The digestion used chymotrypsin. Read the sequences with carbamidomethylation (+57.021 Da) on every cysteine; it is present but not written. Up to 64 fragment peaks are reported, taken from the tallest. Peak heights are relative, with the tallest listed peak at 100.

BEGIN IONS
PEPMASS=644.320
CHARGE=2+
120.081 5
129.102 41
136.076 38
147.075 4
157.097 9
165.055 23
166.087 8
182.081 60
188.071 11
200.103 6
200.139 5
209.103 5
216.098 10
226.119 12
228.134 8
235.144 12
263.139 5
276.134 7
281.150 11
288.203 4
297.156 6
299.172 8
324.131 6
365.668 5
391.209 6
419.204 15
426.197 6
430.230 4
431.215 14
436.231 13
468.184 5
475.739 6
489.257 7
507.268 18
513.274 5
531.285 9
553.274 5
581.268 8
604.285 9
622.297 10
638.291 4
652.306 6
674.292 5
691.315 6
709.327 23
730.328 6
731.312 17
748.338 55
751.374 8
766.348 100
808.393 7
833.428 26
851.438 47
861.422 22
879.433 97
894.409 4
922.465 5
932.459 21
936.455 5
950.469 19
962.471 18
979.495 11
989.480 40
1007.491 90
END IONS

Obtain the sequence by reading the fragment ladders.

The precursor appears at m/z 644.320 with charge 2+; its neutral mass is 1286.625 Da.

b series, read from the N-terminus, starting from a proton (1.007):
b2 200.103: +199.096 = a gap that may be A + Q (this step gives no order)
b3 299.172: +99.069 = V
b4 436.231: +137.059 = H
b5 507.268: +71.037 = A
b6 622.297: +115.029 = D
b7 709.327: +87.030 = S
b8 766.348: +57.021 = G
b9 879.433: +113.085 = L/I
b10 950.469: +71.036 = A
b11 1007.491: +57.022 = G
End of the b ladder to MH+ - H2O: 262.13 = a gap that may be V + Y (this step gives no order)

From these steps alone: (199.096 Da)VHADSGLAG(262.13 Da). Mass does not tell L from I, so L stands for either.

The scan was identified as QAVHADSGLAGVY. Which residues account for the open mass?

QA accounts for the 199.096 gap (calc. 199.096).
VY accounts for the 262.13 gap (calc. 262.132).
Its calculated mass is 1286.626 Da, and the precursor gives 1286.625.

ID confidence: confident
Interpreted peaks: 182.08 y1+ +Y; 281.15 y2+ +V; 200.10 b2+ +QA; 299.17 b3+ +V; 436.23 b4+ +H; 507.27 b5+ +A; 622.30 b6+ +D; 709.33 b7+ +S; 766.35 b8+ +G; 879.43 b9+ +L; 950.47 b10+ +A; 475.74 b10++; 1007.49 b11+ +G; 263.14 y2-H2O+; 419.20 b4-NH3+; 489.26 b5-H2O+; 604.29 b6-H2O+; 691.32 b7-H2O+; 748.34 b8-H2O+; 861.42 b9-H2O+; 431.22 b9-H2O++; 932.46 b10-H2O+; 851.44 a9+; 979.50 a11+; 129.10 int. GV-CO; 157.10 int. GV; 209.10 int. HA; 228.13 int. AGV; 324.13 int. HAD; 136.08 immonium Y